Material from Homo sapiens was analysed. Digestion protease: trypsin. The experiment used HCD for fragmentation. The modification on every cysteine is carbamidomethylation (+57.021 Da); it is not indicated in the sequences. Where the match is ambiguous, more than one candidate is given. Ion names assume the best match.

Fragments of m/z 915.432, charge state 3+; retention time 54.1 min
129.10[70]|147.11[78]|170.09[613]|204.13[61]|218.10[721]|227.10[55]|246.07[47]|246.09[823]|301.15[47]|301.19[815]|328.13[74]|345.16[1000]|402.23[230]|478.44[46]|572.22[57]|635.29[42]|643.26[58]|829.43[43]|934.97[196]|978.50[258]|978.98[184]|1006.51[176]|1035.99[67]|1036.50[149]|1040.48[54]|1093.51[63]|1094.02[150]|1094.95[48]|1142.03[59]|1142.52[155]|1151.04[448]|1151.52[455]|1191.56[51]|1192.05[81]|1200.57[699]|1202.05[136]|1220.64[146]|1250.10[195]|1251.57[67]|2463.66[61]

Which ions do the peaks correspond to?
m/z 147.11: y1
m/z 204.13: y2
m/z 301.19: y3
m/z 402.23: y4
m/z 1006.51: y9
m/z 1220.64: y11
m/z 934.97: y16++
m/z 978.50: y17++
m/z 1035.99: y18++
m/z 1093.51: y19++
m/z 1151.04: y20++
m/z 1200.57: y21++
m/z 1250.10: y22++
m/z 246.09: b2
m/z 345.16: b3
m/z 129.10: y1-H2O
m/z 1142.03: y20-H2O++
m/z 1142.52: y20-NH3++
m/z 1191.56: y21-H2O++
m/z 1192.05: y21-NH3++
m/z 328.13: b3-NH3
m/z 218.10: a2
m/z 227.10: internal PE

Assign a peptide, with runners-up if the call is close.
NMVVDDDSPEMYKTISQEFLTPGK
Confidence: 0.99

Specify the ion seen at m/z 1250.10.
The peak at m/z 1250.10 belongs to y22++, i.e. the last 22 residues (VVDDDSPEMYKTISQEFLTPGK), charge 2+.

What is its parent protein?
Nexilin (NEXN, Q0ZGT2), residues 350 to 373.

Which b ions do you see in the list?
b2 and b3.

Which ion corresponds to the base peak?
The ion at m/z 345.16 is b3, corresponding to the first 3 residues (NMV), charge 1+.